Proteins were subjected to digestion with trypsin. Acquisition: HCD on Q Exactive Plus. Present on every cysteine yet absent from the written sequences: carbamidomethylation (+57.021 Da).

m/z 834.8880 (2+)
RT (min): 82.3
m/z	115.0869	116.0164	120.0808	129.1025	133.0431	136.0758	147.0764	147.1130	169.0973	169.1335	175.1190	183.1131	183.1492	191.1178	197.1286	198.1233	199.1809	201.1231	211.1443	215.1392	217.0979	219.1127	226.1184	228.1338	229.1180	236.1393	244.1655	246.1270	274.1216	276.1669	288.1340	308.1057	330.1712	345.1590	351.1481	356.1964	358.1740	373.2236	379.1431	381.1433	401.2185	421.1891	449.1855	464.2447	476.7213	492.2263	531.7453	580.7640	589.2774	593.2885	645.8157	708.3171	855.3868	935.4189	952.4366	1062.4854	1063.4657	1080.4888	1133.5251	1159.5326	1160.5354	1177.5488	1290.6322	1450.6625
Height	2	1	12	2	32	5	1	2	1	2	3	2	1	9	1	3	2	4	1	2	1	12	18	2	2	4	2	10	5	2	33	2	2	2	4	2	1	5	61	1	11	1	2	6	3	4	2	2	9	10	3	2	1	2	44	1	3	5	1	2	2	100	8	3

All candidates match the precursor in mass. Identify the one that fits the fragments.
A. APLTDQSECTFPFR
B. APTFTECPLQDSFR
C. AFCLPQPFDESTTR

C, AFCLPQPFDESTTR.

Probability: 0.99
Ion assignments:
- 120.0808: imm. F
- 133.0431: imm. C(cam)
- 175.1190: y1
- 183.1492: internal LP-CO
- 191.1178: a2
- 198.1233: internal PQ-CO
- 211.1443: internal LP
- 219.1127: b2
- 226.1184: internal PQ
- 246.1270: internal CL-CO
- 274.1216: internal CL
- 276.1669: y2
- 308.1057: internal FC
- 351.1481: a3
- 379.1431: b3
- 421.1891: internal FCL
- 464.2447: y4
- 476.7213: y8^2
- 492.2263: b4
- 531.7453: y9-H2O^2
- 580.7640: y10-NH3^2
- 589.2774: b5
- 593.2885: y5
- 645.8157: y11^2
- 708.3171: y6
- 855.3868: y7
- 952.4366: y8
- 1062.4854: y9-H2O
- 1063.4657: y9-NH3
- 1080.4888: y9
- 1159.5326: y10-H2O
- 1160.5354: y10-H2O+i
- 1177.5488: y10
- 1290.6322: y11
- 1450.6625: y12